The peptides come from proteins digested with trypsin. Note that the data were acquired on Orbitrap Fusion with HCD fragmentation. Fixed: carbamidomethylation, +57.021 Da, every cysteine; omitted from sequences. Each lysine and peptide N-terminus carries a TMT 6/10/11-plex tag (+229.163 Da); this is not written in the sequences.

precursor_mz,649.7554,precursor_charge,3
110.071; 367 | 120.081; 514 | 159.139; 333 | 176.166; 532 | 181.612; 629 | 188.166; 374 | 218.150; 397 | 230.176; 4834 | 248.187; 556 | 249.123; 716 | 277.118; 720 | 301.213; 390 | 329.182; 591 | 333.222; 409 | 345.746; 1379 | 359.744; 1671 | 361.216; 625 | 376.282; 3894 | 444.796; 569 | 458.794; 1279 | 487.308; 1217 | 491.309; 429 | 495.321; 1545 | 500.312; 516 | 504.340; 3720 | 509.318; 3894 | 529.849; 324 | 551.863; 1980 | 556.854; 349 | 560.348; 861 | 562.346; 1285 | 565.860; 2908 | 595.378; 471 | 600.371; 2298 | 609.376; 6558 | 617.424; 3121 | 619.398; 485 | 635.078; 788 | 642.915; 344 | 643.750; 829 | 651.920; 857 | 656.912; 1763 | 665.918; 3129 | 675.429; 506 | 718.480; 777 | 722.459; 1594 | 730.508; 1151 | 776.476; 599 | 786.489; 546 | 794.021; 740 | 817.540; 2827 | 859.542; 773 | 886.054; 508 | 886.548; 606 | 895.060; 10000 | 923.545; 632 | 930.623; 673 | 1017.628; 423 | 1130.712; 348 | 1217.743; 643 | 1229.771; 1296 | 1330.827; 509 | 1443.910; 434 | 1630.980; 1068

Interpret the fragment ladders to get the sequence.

Neutral precursor mass: 1946.244 Da, from m/z 649.7554 at charge 3+.

Beginning at water plus a proton (19.018), read the y ions from the C-terminus:
y1 376.282: +357.264 = K(+229.16)
y2 504.340: +128.058 = Q
y3 617.424: +113.084 = L/I
y4 730.508: +113.084 = L/I
y5 817.540: +87.032 = S
y6 930.623: +113.083 = L/I
y? 1229.771: +299.148 = a gap that could be L/I + W
Whole peptide (MH+) minus the last y ion: 717.48 = a gap that could be K(+229.16) + M, after taking off the terminal +229.16

Take a proton (1.007) as the start and read the b series from the N-terminus:
b1 361.216: +360.209 = M with the terminal +229.16
b2 718.480: +357.264 = K(+229.16)
b? 1017.628: +299.148 = a gap that could be L/I + W
b? 1130.712: +113.084 = L/I
b? 1217.743: +87.031 = S
b? 1330.827: +113.084 = L/I
b? 1443.910: +113.083 = L/I
MH+ minus water minus the last b ion: 485.33 = a gap that could be K(+229.16) + Q

From these steps alone: MK[299.148]LSLLQK. Read L as L or I.

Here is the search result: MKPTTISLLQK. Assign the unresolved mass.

299.148 = PTT (calculated 299.148)
The whole peptide comes to 1946.221 Da, against 1946.244 measured.

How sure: almost certain
Annotation: y1 376.282, y2 504.340, y3 617.424, y4 730.508, y5 817.540, y6 930.623, y9 1229.771, y10^2+ 794.021, b1 361.216, b2 718.480, b2^2+ 359.744, b4^2+ 458.794, b5 1017.628, b5^2+ 509.318, b6 1130.712, b6^2+ 565.860, b7 1217.743, b7^2+ 609.376, b8 1330.827, b8^2+ 665.918, b9 1443.910, b9^2+ 722.459, b10^2+ 786.489, y2-NH3 487.308, b5-H2O^2+ 500.312, b6-H2O^2+ 556.854, b7-H2O^2+ 600.371, b8-H2O^2+ 656.912, a1 333.222, parent-H2O^3+ 643.750